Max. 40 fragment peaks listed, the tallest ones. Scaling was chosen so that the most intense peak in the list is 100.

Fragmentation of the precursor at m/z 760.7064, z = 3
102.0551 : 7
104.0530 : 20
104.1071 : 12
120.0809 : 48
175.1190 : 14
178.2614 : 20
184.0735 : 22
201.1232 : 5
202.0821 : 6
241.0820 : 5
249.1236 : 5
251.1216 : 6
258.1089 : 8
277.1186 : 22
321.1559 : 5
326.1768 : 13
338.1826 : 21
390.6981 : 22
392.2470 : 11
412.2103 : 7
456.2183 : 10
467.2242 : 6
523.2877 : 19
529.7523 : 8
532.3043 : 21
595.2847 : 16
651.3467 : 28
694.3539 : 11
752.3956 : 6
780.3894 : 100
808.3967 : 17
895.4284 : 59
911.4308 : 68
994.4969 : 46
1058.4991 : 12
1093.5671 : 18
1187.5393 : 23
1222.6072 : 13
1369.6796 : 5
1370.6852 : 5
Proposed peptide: [+304.2071]-SMQEMFEVVSNVQEYR
Confidence in the match: very strong, 99%
Modified residues: a TMTpro tag on the N-terminus
Chemical formula: C92[13C]7H155N23[15N]2O32S2
Monoisotopic mass: 2279.0887 Da
Matched intensity: 83%
Source protein: Coenzyme Q-binding protein COQ10 homolog B, mitochondrial (Coq10a, E9Q3H6)
Protein positions: 108-123
Organism: Mus musculus
Measured neutral mass: 2279.097 Da
Termini: one end was not made by the enzyme
Identified fragments:
102.0551 : 7 immonium E
104.0530 : 20 immonium M
104.1071 : 12 ?
120.0809 : 48 immonium F
175.1190 : 14 y1
178.2614 : 20 ?
184.0735 : 22 int(SN-H2O)
201.1232 : 5 ?
202.0821 : 6 int(SN)
241.0820 : 5 ?
249.1236 : 5 int(FE-CO)
251.1216 : 6 ?
258.1089 : 8 int(QE)
277.1186 : 22 int(FE)
321.1559 : 5 y2-NH3
326.1768 : 13 ?
338.1826 : 21 y2
390.6981 : 22 ?
392.2470 : 11 b1
412.2103 : 7 ?
456.2183 : 10 ?
467.2242 : 6 y3
523.2877 : 19 b2
529.7523 : 8 ?
532.3043 : 21 ?
595.2847 : 16 y4
651.3467 : 28 b3
694.3539 : 11 y5
752.3956 : 6 a4
780.3894 : 100 b4
808.3967 : 17 y6
895.4284 : 59 y7
911.4308 : 68 b5
994.4969 : 46 y8
1058.4991 : 12 b6
1093.5671 : 18 y9
1187.5393 : 23 b7
1222.6072 : 13 y10
1369.6796 : 5 y11
1370.6852 : 5 y11 iso1

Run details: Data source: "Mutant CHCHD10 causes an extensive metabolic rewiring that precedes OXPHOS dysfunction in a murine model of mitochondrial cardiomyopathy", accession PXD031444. Biological source: Mus musculus. The proteins underwent trypsin digestion. Instrument: Orbitrap Fusion Lumos, HCD.